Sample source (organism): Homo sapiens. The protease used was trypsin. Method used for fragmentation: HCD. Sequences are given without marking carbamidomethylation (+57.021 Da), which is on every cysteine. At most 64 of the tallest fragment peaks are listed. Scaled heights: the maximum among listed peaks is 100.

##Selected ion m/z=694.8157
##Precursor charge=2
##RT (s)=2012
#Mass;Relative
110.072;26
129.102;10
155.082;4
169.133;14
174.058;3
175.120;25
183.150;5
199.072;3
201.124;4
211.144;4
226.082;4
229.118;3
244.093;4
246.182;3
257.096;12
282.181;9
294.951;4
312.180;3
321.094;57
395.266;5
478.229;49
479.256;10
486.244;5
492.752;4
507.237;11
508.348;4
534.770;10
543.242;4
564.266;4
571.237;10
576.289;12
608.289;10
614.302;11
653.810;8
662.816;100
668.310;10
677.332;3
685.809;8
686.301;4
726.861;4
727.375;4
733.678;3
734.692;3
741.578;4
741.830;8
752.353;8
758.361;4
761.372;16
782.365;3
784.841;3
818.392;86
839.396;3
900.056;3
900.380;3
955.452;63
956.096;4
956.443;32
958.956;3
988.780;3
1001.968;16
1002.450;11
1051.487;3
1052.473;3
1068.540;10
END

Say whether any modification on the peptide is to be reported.
Yes, list acetylation on the N-terminus and oxidation on M2.

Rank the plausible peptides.
[Acetyl]-MM[Oxidation]IHGFQSSHR
Certainty: 0.98
Other possibilities: none

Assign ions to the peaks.
imm H 110.07
b1 174.06
y1 175.12
b2-CH4SO 257.10
y2 312.18
b2 321.09
y8++ 478.23
y4 486.24
b4-CH4SO 507.24
y9++ 534.77
a4 543.24
b4 571.24
y10-CH4SO++ 576.29
y10++ 608.29
y5 614.30
parent-CH4SO++ 662.82
parent-H2O++ 685.81
parent-NH3++ 686.30
y6 761.37
y7 818.39
y8 955.45
y9 1068.54

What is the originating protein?
TIP41-like protein (TIPRL, O75663), residues 1 to 11.

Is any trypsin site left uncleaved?
None present.